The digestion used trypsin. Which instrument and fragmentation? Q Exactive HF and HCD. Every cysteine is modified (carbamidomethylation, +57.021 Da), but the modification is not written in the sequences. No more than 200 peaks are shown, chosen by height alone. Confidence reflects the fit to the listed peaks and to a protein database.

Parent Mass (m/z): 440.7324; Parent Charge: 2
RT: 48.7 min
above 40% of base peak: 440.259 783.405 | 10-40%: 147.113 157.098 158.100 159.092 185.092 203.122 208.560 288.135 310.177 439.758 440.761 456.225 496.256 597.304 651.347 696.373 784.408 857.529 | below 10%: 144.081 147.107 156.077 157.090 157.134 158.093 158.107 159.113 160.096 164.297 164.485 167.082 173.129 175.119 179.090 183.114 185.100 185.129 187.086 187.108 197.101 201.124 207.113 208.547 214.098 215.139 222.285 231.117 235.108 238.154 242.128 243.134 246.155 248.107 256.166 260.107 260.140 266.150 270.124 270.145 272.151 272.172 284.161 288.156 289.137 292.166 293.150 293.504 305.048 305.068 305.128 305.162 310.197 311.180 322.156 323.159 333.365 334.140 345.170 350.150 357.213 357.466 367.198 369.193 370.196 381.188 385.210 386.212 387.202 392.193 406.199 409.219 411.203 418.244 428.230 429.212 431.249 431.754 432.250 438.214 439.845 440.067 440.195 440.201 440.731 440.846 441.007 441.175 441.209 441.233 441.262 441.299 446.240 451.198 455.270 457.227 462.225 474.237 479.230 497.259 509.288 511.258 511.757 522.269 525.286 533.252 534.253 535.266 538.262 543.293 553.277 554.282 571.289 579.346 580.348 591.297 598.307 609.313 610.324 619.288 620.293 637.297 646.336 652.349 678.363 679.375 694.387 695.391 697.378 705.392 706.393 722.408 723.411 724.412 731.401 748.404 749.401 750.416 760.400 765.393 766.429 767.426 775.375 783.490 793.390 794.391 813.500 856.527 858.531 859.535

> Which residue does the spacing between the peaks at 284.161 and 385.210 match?
The two peaks differ by 101.049; this matches threonine (T), residue mass 101.048.

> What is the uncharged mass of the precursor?
Neutral mass = 2 × (m/z − 1.00728) = 879.450 Da.

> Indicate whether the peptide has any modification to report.
No modification to report.

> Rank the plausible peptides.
{"PSVTWYK": "99%"}

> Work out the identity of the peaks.
147.113 y1 | 310.177 y2 | 496.256 y3 | 597.304 y4 | 696.373 y5 | 783.405 y6 | 185.092 b2 | 284.161 b3 | 385.210 b4 | 571.289 b5 | 292.166 y2-18 | 293.150 y2-17 | 479.230 y3-17 | 678.363 y5-18 | 765.393 y6-18 | 167.082 b2-18 | 266.150 b3-18 | 367.198 b4-18 | 553.277 b5-18 | 157.098 a2 | 256.166 a3 | 357.213 a4 | 543.293 a5 | 440.731 p^2 | 159.113 internal SV-28 | 173.129 internal VT-28 | 183.114 internal VT-18 | 187.108 internal SV | 201.124 internal VT | 260.140 internal TW-28 | 270.124 internal TW-18 | 270.145 internal SVT-18 | 288.135 internal TW | 288.156 internal SVT | 322.156 internal WY-28 | 350.150 internal WY | 369.193 internal VTW-18 | 387.202 internal VTW | 451.198 internal TWY | 474.237 internal SVTW | 159.092 imm(W) | 160.096 imm(W) 13C | 289.137 internal TW 13C | 311.180 y2 13C | 323.159 internal WY-28 13C | 370.196 internal VTW-18 13C | 386.212 b4 13C | 497.259 y3 13C | 554.282 b5-18 13C | 598.307 y4 13C | 697.378 y5 13C | 784.408 y6 13C